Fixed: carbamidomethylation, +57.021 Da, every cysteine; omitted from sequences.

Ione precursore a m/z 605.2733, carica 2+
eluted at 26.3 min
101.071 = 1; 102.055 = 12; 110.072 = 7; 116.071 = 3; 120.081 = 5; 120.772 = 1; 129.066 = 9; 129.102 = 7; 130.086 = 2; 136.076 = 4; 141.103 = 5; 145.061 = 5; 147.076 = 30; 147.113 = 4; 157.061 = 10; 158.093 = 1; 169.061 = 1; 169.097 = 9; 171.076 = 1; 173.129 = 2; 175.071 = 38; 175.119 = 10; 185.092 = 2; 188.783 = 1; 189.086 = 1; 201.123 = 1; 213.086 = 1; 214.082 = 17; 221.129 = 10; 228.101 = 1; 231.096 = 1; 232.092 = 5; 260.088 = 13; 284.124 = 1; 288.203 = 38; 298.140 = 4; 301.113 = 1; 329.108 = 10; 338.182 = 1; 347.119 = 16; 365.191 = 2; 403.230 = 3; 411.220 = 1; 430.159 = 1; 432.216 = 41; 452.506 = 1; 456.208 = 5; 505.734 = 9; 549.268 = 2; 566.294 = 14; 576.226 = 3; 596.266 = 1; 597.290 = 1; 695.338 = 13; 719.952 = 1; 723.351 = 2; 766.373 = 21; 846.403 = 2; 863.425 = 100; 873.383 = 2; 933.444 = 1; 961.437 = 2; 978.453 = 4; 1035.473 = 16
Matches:
  SSGDPAEYN[Deamidated]LR	confident
Calculated mass: 1208.5309 Da
Explained intensity: 83%
Protein match: Prelamin-A/C (LMNA, P02545)
Order taken from the database: none
Explained peaks:
101.071 = 1 [?]; 102.055 = 12 [imm. E]; 110.072 = 7 [?]; 116.071 = 3 [?]; 120.081 = 5 [?]; 120.772 = 1 [?]; 129.066 = 9 [?]; 129.102 = 7 [?]; 130.086 = 2 [?]; 136.076 = 4 [imm. Y]; 141.103 = 5 [int. PA-CO]; 145.061 = 5 [int. SG]; 147.076 = 30 [a2]; 147.113 = 4 [?]; 157.061 = 10 [b2-H2O]; 158.093 = 1 [y1-NH3]; 169.061 = 1 [?]; 169.097 = 9 [int. PA]; 171.076 = 1 [?]; 173.129 = 2 [?]; 175.071 = 38 [b2]; 175.119 = 10 [y1]; 185.092 = 2 [int. DP-CO]; 188.783 = 1 [?]; 189.086 = 1 [?]; 201.123 = 1 [?]; 213.086 = 1 [int. DP]; 214.082 = 17 [b3-H2O]; 221.129 = 10 [?]; 228.101 = 1 [?]; 231.096 = 1 [?]; 232.092 = 5 [b3]; 260.088 = 13 [int. SGD]; 284.124 = 1 [int. DPA]; 288.203 = 38 [y2]; 298.140 = 4 [int. PAE]; 301.113 = 1 [?]; 329.108 = 10 [b4-H2O]; 338.182 = 1 [?]; 347.119 = 16 [b4]; 365.191 = 2 [?]; 403.230 = 3 [y3]; 411.220 = 1 [?]; 430.159 = 1 [?]; 432.216 = 41 [y7^2]; 452.506 = 1 [?]; 456.208 = 5 [?]; 505.734 = 9 [?]; 549.268 = 2 [y4-NH3]; 566.294 = 14 [y4]; 576.226 = 3 [int. PAEYN[Deamidated]]; 596.266 = 1 [precursor-H2O^2]; 597.290 = 1 [?]; 695.338 = 13 [y5]; 719.952 = 1 [?]; 723.351 = 2 [?]; 766.373 = 21 [y6]; 846.403 = 2 [y7-NH3]; 863.425 = 100 [y7]; 873.383 = 2 [?]; 933.444 = 1 [?]; 961.437 = 2 [?]; 978.453 = 4 [y8]; 1035.473 = 16 [y9]

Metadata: The sample originates from Homo sapiens. Experimental condition: method: Q Exactive, LC-MS/MS. Spectra were acquired by HCD fragmentation.